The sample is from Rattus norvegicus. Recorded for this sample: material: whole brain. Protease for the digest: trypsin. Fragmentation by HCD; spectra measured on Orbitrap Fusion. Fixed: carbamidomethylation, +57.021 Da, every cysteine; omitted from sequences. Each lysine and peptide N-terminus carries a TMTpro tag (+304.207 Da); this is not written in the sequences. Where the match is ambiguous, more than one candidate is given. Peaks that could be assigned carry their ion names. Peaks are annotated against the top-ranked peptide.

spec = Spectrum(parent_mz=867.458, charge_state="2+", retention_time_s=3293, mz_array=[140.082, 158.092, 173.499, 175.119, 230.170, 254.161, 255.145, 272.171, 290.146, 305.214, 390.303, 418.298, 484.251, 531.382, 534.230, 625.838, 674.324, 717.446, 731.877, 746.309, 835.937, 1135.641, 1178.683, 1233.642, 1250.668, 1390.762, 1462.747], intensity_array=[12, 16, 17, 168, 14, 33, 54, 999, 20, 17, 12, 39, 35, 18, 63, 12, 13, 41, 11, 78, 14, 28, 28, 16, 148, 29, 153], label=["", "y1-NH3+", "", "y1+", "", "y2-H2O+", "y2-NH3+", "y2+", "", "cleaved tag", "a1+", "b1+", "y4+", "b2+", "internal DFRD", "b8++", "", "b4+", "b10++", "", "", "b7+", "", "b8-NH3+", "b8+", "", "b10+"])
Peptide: LIADFRDDPDPR
Confidence in the match: confident, 99%
Chemical formula: C70[13C]7H121N19[15N]2O24
Theoretical neutral mass: 1732.9069 Da
Share of listed intensity explained: 89%
Neutral mass: 1732.901 Da
Order not fixed by the main ion series: A3-D4, F5-D7, P9-D10